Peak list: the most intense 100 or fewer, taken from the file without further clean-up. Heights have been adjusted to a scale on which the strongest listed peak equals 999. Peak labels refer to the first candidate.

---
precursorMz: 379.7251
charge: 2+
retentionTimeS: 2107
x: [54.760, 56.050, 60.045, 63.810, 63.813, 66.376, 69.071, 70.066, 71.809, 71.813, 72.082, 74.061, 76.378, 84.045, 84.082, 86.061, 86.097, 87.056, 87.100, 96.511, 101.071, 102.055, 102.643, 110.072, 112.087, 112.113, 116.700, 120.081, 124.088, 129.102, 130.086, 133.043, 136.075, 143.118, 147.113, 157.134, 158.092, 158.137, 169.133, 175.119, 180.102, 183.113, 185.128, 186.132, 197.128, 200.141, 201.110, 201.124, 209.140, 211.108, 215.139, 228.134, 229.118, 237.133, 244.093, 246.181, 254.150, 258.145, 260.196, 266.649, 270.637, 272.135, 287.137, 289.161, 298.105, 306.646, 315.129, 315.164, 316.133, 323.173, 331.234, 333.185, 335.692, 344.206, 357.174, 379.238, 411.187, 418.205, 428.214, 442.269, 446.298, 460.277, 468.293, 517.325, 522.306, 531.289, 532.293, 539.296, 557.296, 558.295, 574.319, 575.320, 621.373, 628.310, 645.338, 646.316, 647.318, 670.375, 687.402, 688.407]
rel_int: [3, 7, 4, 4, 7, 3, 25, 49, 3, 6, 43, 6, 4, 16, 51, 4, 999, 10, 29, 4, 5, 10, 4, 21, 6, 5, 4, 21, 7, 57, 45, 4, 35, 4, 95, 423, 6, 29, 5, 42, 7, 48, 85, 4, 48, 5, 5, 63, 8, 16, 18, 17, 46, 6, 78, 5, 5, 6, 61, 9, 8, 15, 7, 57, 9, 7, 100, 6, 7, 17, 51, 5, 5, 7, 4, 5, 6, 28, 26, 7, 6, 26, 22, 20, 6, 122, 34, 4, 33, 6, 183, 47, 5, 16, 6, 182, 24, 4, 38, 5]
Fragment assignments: 147.11 (y1); 260.20 (y2); 331.23 (y3); 460.28 (y4); 574.32 (y5); 687.40 (y6); 344.21 (y6(2+)); 185.13 (b2); 428.21 (b4); 129.10 (y1-H2O); 130.09 (y1-NH3); 442.27 (y4-H2O); 557.30 (y5-NH3); 670.38 (y6-NH3); 335.69 (y6-NH3(2+)); 411.19 (b4-NH3); 157.13 (a2); 200.14 (LN-CO internal); 228.13 (LN internal); 244.09 (NE internal); 315.13 (NEA internal); 357.17 (LNE internal); 84.05 (immonium E-H2O); 84.08 (immonium K-NH3); 86.10 (immonium L/I); 87.06 (immonium N); 102.06 (immonium E); 87.10 (immonium L/I M+1); 158.14 (a2 M+1); 186.13 (b2 M+1); 316.13 (NEA internal M+1); 558.30 (y5-NH3 M+1); 575.32 (y5 M+1); 688.41 (y6 M+1)
Possible identities: {"ALNEALK": "99%"}
Mods: none | Calculated monoisotopic mass: 757.4334 Da | Precursor mass error: +3.0 ppm | Share of listed intensity explained: 67% | Source protein: Alanine--tRNA ligase, cytoplasmic (AARS1, P49588)

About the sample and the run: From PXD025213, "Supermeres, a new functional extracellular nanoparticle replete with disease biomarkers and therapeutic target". The material is from Homo sapiens. Peptides were generated by digestion with trypsin. Data were collected with HCD fragmentation on Q Exactive Plus.